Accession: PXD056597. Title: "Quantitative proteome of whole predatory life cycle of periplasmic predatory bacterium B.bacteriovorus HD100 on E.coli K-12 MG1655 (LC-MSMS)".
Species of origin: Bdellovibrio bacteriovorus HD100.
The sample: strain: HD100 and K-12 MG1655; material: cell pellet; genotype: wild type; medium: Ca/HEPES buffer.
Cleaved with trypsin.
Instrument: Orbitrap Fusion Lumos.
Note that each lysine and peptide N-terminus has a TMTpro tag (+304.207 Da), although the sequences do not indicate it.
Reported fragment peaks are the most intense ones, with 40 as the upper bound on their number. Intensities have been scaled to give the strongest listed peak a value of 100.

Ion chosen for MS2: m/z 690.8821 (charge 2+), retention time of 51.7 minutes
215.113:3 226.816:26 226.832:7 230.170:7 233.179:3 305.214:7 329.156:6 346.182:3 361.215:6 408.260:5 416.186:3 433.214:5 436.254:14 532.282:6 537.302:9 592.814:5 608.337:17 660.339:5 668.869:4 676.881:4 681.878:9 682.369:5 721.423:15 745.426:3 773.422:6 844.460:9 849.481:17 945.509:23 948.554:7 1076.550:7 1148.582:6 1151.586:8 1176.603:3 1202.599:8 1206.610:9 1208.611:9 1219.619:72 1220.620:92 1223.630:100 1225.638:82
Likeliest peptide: MTALQVSNGR - 0.99
Elemental formula: C51[13C]7H102N16[15N]2O18S | Theoretical neutral mass: 1379.7516 Da | Error: -1.4 ppm | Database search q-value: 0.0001 | Precursor neutral mass: 1379.750 Da
Marked peaks: y_9 945.509 | b_5 849.481 | b_3 608.337 | b_4 721.423 | b_1 436.254 | parent-18^2 681.878 | b_2 537.302 | y_8 844.460 | b_6 948.554 | tag ion 305.214 | y_3-17 329.156 | y_7 773.422 | y_5 532.282 | y_4 433.214 | parent-17^2 682.369 | y_6 660.339 | a_1 408.260 | y_2-17 215.113 | y_3 346.182 | y_4-17 416.186